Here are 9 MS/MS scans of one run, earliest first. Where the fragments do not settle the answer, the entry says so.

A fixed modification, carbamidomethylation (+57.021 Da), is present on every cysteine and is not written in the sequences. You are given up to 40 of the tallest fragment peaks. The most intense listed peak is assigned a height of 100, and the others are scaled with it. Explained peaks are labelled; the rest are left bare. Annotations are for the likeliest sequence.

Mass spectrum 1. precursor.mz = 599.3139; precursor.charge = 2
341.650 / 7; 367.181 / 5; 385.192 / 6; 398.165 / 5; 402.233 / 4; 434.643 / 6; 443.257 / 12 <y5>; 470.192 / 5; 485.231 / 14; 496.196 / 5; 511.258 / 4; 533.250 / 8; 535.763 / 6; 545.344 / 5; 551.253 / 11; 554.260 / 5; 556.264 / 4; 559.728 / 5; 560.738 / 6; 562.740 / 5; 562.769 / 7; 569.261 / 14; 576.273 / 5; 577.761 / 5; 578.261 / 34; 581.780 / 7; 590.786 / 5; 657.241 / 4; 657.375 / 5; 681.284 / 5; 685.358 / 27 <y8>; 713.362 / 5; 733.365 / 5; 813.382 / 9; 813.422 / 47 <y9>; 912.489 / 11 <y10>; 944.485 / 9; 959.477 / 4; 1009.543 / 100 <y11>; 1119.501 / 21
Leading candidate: TSPVQGQGAAGPK
P(correct): 0.90
Competing matches: n/a
PTMs: none | Chemical formula: C50H84N16O18 | Mass error: -1.4 ppm

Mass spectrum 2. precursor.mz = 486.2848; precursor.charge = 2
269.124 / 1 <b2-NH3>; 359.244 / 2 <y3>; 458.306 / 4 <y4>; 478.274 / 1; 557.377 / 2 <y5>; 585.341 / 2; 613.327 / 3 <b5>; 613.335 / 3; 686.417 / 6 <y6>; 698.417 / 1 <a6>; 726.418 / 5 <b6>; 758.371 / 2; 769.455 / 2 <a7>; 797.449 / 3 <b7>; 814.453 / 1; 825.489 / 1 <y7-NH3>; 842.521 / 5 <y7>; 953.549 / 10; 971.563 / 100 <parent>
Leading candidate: EREVVIAR
P(correct): 0.99
Competing matches: n/a
PTMs: none | Chemical formula: C41H74N14O13 | Mass error: -1.0 ppm

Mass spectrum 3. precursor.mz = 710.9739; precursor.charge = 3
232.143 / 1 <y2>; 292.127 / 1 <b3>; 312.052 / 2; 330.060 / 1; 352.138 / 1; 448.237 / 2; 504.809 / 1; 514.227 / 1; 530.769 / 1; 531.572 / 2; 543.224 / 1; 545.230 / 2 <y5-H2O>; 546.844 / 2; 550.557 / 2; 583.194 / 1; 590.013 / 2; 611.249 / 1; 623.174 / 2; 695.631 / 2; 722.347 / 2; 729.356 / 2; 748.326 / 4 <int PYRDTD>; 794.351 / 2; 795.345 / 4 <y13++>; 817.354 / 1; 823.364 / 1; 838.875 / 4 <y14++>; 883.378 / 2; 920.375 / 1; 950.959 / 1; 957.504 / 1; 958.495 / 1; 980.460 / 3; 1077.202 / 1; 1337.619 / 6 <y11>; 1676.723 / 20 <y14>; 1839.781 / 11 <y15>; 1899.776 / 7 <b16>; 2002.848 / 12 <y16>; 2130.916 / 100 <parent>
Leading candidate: GAYYSHDQTEPYRDTDGR
P(correct): 0.90
Competing matches: n/a
PTMs: none | Chemical formula: C90H127N27O34 | Mass error: -1.9 ppm

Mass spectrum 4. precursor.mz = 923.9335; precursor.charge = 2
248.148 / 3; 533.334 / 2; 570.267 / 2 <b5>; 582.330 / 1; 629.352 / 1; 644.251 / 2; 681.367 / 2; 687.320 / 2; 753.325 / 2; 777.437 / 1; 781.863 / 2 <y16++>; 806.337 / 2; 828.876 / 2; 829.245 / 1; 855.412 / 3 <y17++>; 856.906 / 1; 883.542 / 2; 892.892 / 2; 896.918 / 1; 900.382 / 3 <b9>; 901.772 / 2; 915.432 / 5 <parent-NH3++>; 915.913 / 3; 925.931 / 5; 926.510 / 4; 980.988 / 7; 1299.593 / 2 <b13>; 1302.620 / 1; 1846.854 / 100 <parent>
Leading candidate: HFLGDGGTDKGVDQGDTK
P(correct): 0.90
Competing matches: n/a
PTMs: none | Chemical formula: C77H119N23O30 | Mass error: +1.7 ppm

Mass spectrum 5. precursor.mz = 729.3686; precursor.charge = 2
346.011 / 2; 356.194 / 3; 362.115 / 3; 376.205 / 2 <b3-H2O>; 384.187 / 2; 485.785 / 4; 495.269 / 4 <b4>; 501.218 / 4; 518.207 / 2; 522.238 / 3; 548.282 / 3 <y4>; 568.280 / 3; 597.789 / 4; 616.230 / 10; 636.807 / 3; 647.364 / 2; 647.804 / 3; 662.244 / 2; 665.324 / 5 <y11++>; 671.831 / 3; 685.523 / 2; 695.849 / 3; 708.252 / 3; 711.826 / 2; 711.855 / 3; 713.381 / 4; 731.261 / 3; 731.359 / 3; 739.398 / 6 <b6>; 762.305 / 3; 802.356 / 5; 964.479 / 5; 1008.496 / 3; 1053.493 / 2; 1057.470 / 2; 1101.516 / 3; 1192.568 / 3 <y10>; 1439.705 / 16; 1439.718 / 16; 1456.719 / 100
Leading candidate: KHQTLMGNPEFR
P(correct): 0.90
Competing matches: n/a
PTMs: none | Chemical formula: C63H100N20O18S | Mass error: -1.3 ppm

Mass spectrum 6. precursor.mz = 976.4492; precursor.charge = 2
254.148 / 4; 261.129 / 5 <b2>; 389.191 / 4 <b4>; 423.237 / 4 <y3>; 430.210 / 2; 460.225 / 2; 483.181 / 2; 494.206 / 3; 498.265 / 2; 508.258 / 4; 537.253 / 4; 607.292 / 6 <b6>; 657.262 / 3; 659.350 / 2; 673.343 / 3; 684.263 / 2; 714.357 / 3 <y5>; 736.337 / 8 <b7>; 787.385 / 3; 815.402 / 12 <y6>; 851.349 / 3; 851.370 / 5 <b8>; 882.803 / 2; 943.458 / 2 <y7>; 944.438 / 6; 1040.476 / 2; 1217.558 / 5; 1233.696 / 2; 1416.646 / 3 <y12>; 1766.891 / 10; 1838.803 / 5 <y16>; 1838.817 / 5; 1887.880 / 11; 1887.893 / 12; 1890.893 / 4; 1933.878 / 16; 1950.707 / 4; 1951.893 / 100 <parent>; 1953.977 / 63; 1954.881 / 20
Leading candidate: LM(ox)GAFAEDSAQTYQFTR
P(correct): 0.99
Competing matches: n/a
PTMs: oxidation on M2 | Chemical formula: C85H126N22O29S | Mass error: +2.9 ppm

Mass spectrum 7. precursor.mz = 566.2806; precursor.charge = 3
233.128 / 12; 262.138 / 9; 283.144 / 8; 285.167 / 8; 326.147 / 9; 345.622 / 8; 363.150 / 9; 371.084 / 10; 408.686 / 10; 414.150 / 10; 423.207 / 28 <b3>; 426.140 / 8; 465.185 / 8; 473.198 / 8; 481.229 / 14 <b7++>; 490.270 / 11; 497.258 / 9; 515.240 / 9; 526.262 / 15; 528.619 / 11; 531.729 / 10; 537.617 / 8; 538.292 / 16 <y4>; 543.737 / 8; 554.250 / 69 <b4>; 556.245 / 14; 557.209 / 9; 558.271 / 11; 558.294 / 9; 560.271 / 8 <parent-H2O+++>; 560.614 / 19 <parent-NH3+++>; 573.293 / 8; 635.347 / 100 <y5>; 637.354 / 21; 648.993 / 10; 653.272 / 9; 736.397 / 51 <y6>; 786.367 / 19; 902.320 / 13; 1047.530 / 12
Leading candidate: REHMPYFTPSYLR
P(correct): 0.90
Competing matches: n/a
PTMs: none | Chemical formula: C78H113N21O20S | Mass error: +0.5 ppm

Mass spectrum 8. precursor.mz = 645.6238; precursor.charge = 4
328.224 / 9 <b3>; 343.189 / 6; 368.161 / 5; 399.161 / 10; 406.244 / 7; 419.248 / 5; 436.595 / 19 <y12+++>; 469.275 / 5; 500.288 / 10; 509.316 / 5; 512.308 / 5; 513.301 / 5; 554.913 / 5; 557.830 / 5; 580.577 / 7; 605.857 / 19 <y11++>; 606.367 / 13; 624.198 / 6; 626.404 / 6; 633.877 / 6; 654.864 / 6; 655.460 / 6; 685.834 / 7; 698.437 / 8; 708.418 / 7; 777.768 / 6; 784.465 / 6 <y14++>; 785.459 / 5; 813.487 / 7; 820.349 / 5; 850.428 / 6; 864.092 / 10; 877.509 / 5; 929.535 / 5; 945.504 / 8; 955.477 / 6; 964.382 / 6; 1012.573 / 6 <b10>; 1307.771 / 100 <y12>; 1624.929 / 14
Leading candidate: TLLDLGLTQGFLPPPPRPAAHVLR
P(correct): 0.60
Competing matches: n/a

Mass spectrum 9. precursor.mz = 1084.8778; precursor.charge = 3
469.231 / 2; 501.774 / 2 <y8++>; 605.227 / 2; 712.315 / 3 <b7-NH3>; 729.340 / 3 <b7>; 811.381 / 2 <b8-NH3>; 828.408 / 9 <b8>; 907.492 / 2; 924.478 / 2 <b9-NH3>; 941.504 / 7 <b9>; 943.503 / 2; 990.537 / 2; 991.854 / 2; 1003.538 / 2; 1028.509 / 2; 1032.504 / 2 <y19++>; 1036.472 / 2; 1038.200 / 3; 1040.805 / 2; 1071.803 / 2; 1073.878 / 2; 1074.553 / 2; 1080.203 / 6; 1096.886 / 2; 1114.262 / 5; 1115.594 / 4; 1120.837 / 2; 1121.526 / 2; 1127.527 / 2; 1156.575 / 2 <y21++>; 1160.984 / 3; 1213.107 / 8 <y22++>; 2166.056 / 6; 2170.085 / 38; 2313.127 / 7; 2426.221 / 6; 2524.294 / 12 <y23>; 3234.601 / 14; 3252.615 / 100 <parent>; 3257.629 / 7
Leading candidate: GLDDNTLVIFTSDNGGANYIGLPDINKPYR
P(correct): 0.60
Competing matches: n/a

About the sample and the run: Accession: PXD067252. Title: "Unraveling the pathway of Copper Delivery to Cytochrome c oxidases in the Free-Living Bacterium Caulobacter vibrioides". Sample source (organism): Caulobacter vibrioides NA1000. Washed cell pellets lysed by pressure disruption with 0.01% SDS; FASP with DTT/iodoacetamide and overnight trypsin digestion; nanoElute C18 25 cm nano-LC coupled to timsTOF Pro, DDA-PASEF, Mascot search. Protein digestion was performed with trypsin. Spectra from timsTOF Pro.